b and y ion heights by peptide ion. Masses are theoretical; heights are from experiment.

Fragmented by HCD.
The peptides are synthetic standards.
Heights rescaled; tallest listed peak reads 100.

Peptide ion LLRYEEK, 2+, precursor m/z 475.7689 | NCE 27
147.113=55(y(1)) 227.175=5(b(2)) 276.155=27(y(2))
338.195=2(b(5)++) 383.277=7(b(3)) 402.716=3(b(6)++)
419.227=8(y(6)++) 546.340=3(b(4)) 568.261=4(y(4))
675.382=68(b(5)) 724.362=17(y(5)) 804.425=100(b(6))
837.446=11(y(6))

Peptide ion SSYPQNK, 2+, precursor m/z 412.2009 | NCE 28
147.113=8(y(1)) 175.071=13(b(2)) 243.637=7(y(4)++)
261.156=16(y(2)) 325.169=16(y(5)++) 338.135=1(b(3))
389.214=5(y(3)) 486.267=100(y(4)) 649.330=31(y(5))
736.362=5(y(6))

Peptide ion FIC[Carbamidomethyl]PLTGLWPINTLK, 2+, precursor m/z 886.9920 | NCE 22
147.113=2(y(1)) 260.197=2(y(2)) 261.160=8(b(2))
361.245=3(y(3)) 421.190=71(b(3)) 475.287=5(y(4))
518.243=1(b(4)) 631.327=8(b(5)) 676.900=19(y(12)++)
685.424=34(y(6)) 732.375=12(b(6)) 756.916=100(y(13)++)
789.396=4(b(7)) 813.458=1(y(14)++) 871.504=22(y(7))
902.480=12(b(8)) 984.588=5(y(8)) 1041.609=28(y(9))
1088.560=14(b(9)) 1142.657=13(y(10)) 1255.741=1(y(11))
1298.697=1(b(11)) 1352.794=63(y(12)) 1512.824=6(y(13))
1513.787=4(b(13)) 1626.871=1(b(14))

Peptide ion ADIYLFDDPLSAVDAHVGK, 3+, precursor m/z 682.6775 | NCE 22
147.113=4(y(1)) 187.071=5(b(2)) 204.134=4(y(2))
300.155=33(b(3)) 303.203=2(y(3)) 463.219=21(b(4))
547.304=6(y(11)++) 576.303=20(b(5)) 604.817=10(y(12)++)
626.326=10(y(6)) 662.331=29(y(13)++) 723.371=5(b(6))
725.394=5(y(7)) 735.865=100(y(14)++) 792.407=75(y(15)++)
796.431=8(y(8)) 873.938=71(y(16)++) 883.463=8(y(9))
930.481=10(y(17)++) 1093.600=6(y(11))

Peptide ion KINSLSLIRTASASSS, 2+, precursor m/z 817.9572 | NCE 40
106.050=15(y(1)) 193.082=21(y(2)) 242.186=24(b(2))
356.229=10(b(3)) 443.261=8(b(4)) 643.377=5(b(6))
756.461=9(b(7)) 766.369=32(y(8)) 869.545=6(b(8))
879.453=29(y(9)) 992.537=37(y(10)) 1079.569=100(y(11))
1192.653=39(y(12)) 1279.685=38(y(13)) 1393.728=61(y(14))
1506.812=11(y(15))

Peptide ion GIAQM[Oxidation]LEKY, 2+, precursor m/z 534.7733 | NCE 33
171.113=65(b(2)) 182.081=45(y(1)) 242.150=12(b(3))
310.176=60(y(2)) 350.173=2(y(5)++) 370.208=2(b(4))
414.202=6(y(6)++) 439.219=18(y(3)) 449.721=9(y(7)++)
517.244=9(b(5)) 552.303=20(y(4)) 630.328=4(b(6))
699.338=44(y(5)) 759.371=5(b(7)) 827.397=21(y(6))
887.466=5(b(8)) 898.434=100(y(7))

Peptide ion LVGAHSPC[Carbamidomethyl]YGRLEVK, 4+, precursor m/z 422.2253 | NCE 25
147.113=6(y(1)) 213.160=8(b(2)) 239.642=1(b(5)++)
246.181=14(y(2)) 270.181=1(b(3)) 283.158=1(b(6)++)
351.219=1(y(6)++) 374.531=1(y(9)+++) 375.224=1(y(3))
400.198=1(b(11)+++) 403.541=1(y(10)+++) 432.751=1(y(7)++)
449.228=22(y(11)+++) 472.907=4(y(12)+++) 478.277=1(b(5))
480.907=2(b(13)+++) 488.308=1(y(4)) 491.914=100(y(13)+++)
512.766=1(y(8)++) 513.929=1(b(14)+++) 524.937=47(y(14)+++)
561.292=14(y(9)++) 565.309=1(b(6)) 599.793=1(b(11)++)
604.808=20(y(10)++) 673.338=4(y(11)++) 701.430=1(y(6))
708.856=1(y(12)++) 720.856=1(b(13)++) 737.367=2(y(13)++)
864.494=1(y(7)) 1024.524=1(y(8)) 1121.577=1(y(9))
1208.609=1(y(10))

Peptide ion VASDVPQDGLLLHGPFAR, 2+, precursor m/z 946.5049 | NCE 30
171.113=16(b(2)) 175.119=6(y(1)) 246.156=2(y(2))
258.145=4(b(3)) 373.172=53(b(4)) 472.240=10(b(5))
490.277=9(y(4)) 540.819=1(y(10)++) 547.299=37(y(5))
662.362=4(y(12)++) 684.358=29(y(6)) 701.870=4(b(14)++)
710.888=91(y(13)++) 760.423=10(y(14)++) 797.442=21(y(7))
861.452=4(y(16)++) 896.971=1(y(17)++) 910.526=21(y(8))
1023.610=4(y(9)) 1080.631=36(y(10)) 1195.658=14(y(11))
1323.717=8(y(12)) 1345.711=3(b(13)) 1420.770=100(y(13))
1519.838=2(y(14))

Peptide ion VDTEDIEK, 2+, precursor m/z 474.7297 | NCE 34
147.113=24(y(1)) 215.103=50(b(2)) 276.155=43(y(2))
316.150=3(b(3)) 367.682=2(y(6)++) 389.239=33(y(3))
504.266=36(y(4)) 633.309=23(y(5)) 734.357=87(y(6))
849.384=100(y(7))